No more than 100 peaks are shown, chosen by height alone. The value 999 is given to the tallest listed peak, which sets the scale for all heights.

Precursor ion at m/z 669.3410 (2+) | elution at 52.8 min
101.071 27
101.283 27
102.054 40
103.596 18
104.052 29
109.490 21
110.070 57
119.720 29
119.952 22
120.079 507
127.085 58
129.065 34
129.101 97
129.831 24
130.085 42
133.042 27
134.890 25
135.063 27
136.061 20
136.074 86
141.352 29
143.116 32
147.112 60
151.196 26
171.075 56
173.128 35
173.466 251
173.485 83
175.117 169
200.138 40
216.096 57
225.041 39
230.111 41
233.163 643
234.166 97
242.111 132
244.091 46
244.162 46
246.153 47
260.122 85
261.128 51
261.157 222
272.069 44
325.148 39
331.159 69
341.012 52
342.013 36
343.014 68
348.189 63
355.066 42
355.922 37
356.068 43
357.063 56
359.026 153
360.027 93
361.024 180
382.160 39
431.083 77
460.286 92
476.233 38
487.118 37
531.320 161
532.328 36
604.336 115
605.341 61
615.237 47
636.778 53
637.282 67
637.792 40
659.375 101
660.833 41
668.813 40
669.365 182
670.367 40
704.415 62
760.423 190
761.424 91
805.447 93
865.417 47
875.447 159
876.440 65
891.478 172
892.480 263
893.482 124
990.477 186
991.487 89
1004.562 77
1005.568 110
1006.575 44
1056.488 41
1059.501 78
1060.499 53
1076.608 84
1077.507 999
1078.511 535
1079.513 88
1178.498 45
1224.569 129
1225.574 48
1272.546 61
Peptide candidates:
  LFSDDTQATIAR (99%)
Mods: none
Chemical formula: C57H92N16O21
Precursor mass error: +3.8 ppm
Explained intensity: 50%
Bonds covered: 10 of 11
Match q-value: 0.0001
Source protein: E3 UFM1-protein ligase 1 (ROHU_009243, A0A498MAA7)
Residues: 561-572
Protein's organism: Labeo rohita
Order taken from the database: T9-I10
Peak identities: Q immonium 101.07 | F immonium 120.08 | y1 175.12 | TQ internal 230.11 | a2 233.16 | a2 iso1 234.17 | y2 246.15 | b2 261.16 | b3 348.19 | y4 460.29 | y5 531.32 | y5 iso1 532.33 | y6 659.38 | y7 760.42 | y7 iso1 761.42 | y8 875.45 | y9 990.48 | y9 iso1 991.49 | y10-18 1059.50 | y10-18 iso1 1060.50 | y10 1077.51 | y10 iso1 1078.51 | y10 iso2 1079.51 | y11 1224.57 | y11 iso1 1225.57
Looks chimeric with: TSAALSTVGTAISR, charge 2, m/z 667.87; its peaks: b3 260.12 | b4 331.16 | y6 604.34 | y9 891.48 | y10 1004.56

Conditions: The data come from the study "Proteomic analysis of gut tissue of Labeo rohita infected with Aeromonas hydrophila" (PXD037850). Source organism: Labeo rohita. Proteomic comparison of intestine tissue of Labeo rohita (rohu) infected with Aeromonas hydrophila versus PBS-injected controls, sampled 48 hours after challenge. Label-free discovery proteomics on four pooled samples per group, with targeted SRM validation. The sample: material: intestine tissue; treatment: vehicle (PBS injection); time: 48 hours post infection. Digestion enzyme: trypsin. Acquisition: HCD on Orbitrap Fusion.